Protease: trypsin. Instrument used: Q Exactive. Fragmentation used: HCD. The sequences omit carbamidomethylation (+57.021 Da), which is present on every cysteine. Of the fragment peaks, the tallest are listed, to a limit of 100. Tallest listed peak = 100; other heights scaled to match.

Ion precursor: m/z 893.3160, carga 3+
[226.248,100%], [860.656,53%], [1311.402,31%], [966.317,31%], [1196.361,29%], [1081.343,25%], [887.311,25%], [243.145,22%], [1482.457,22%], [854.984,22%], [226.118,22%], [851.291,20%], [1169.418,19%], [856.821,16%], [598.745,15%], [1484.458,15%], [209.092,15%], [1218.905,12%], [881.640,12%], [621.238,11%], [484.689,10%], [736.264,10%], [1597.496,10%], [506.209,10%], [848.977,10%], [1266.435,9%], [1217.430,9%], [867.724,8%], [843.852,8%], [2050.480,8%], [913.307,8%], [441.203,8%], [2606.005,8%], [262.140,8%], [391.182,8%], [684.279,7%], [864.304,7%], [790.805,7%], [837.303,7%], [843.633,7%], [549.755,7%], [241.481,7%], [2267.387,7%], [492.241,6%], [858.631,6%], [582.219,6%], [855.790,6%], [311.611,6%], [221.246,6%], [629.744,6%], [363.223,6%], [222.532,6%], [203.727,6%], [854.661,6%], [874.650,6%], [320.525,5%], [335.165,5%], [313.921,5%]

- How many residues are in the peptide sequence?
  It contains 23 residues.

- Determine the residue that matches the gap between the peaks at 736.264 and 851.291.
  Between the peaks lies a gap of 115.027, matching aspartate (D), for which the residue mass is 115.027.

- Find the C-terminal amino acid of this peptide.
  It is lysine (K).

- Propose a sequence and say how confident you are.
  NKS[Phospho]EAKDDLDGNDDDDDDDDEDK
P(correct): 0.99

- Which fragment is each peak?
  226.118 [b2-NH3], 243.145 [b2], 262.140 [y2], 391.182 [y3], 484.689 [b8^2+], 492.241 [b9-H3PO4^2+], 506.209 [y4], 549.755 [b10-H3PO4^2+], 598.745 [b10^2+], 621.238 [y5], 684.279 [b12^2+], 736.264 [y6], 851.291 [y7], 855.790 [y15^2+], 856.821 [b15^2+], 860.656 [p-H3PO4^3+], 887.311 [p-H2O^3+], 913.307 [y16^2+], 966.317 [y8], 1081.343 [y9], 1169.418 [y21-H3PO4^2+], 1196.361 [y10], 1217.430 [b22-H3PO4^2+], 1311.402 [y11], 1482.457 [y13], 1597.496 [y14]

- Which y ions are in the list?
  y2, y3, y4, y5, y6, y7, y8, y9, y10, y11, y13, y14, y15 and y16.

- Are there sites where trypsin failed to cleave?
  Uncut after K2 and K6; total 2.

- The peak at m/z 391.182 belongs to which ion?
  m/z 391.182 = y3; the last 3 residues (EDK), charge 1+.

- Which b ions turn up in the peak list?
  b2, b8, b10, b12 and b15.